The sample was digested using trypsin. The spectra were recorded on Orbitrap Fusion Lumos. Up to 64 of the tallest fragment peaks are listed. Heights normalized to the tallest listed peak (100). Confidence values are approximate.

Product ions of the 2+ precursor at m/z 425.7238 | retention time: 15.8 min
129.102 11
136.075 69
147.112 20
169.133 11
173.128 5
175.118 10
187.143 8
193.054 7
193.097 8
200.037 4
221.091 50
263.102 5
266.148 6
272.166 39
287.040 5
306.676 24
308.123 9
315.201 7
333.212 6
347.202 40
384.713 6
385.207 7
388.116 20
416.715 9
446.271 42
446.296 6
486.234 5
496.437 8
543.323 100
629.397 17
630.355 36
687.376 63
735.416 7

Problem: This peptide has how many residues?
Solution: Residue count: 8.

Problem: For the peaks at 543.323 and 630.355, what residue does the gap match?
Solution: The spacing comes out at 87.032. That corresponds to serine (S), residue mass 87.032.

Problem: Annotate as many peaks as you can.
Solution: {"175.118": "y1 +R", "347.202": "y3 +TA", "446.271": "y4 +V", "543.323": "y5 +P", "272.166": "y5++", "630.355": "y6 +S", "687.376": "y7 +G", "221.091": "b2 +YG", "308.123": "b3 +S", "306.676": "y6-H2O++", "486.234": "b5-H2O", "193.097": "a2", "416.715": "p-H2O++", "385.207": "SPVT internal", "136.075": "Imm-Y"}

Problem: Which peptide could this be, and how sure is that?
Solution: YGSPVTAR (0.99)